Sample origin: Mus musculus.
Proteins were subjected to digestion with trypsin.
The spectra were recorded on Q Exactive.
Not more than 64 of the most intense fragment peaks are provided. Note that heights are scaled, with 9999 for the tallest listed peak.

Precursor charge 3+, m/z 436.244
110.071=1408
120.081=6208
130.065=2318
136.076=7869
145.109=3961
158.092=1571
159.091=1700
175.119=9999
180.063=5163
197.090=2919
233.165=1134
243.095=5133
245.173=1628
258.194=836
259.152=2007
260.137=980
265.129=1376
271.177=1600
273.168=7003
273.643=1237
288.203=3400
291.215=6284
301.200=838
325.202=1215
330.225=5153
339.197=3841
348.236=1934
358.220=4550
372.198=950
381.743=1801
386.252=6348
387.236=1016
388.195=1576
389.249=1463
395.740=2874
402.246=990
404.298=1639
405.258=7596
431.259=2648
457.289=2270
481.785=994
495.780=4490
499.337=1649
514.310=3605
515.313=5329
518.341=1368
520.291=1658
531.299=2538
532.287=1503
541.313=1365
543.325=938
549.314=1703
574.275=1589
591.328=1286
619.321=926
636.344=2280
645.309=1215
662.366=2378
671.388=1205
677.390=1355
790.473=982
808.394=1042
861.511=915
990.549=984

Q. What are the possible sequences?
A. (itraq4)-QLLGDSNFLR
Posterior probability: 99%
Next best: nothing close

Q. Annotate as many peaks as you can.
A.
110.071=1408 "?"
120.081=6208 "imm(F)"
130.065=2318 "?"
136.076=7869 "?"
145.109=3961 "whole tag"
158.092=1571 "y1-17"
159.091=1700 "?"
175.119=9999 "y1"
180.063=5163 "?"
197.090=2919 "?"
233.165=1134 "?"
243.095=5133 "?"
245.173=1628 "a1"
258.194=836 "?"
259.152=2007 "?"
260.137=980 "?"
265.129=1376 "?"
271.177=1600 "y2-17"
273.168=7003 "b1"
273.643=1237 "?"
288.203=3400 "y2"
291.215=6284 "?"
301.200=838 "?"
325.202=1215 "?"
330.225=5153 "?"
339.197=3841 "?"
348.236=1934 "?"
358.220=4550 "?"
372.198=950 "?"
381.743=1801 "?"
386.252=6348 "b2"
387.236=1016 "?"
388.195=1576 "?"
389.249=1463 "?"
395.740=2874 "?"
402.246=990 "?"
404.298=1639 "?"
405.258=7596 "?"
431.259=2648 "?"
457.289=2270 "?"
481.785=994 "?"
495.780=4490 "?"
499.337=1649 "b3"
514.310=3605 "?"
515.313=5329 "?"
518.341=1368 "?"
520.291=1658 "?"
531.299=2538 "?"
532.287=1503 "y4-17"
541.313=1365 "?"
543.325=938 "?"
549.314=1703 "y4"
574.275=1589 "?"
591.328=1286 "?"
619.321=926 "y5-17"
636.344=2280 "y5"
645.309=1215 "?"
662.366=2378 "?"
671.388=1205 "b5"
677.390=1355 "?"
790.473=982 "?"
808.394=1042 "y7"
861.511=915 "?"
990.549=984 "?"

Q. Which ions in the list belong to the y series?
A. y1, y2, y4, y5 and y7.

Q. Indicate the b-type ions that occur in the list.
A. b1, b2, b3 and b5.

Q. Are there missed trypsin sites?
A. It has none.

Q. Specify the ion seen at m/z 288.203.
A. The signal at m/z 288.203 is annotated y2: the last 2 residues (LR), charge 1+.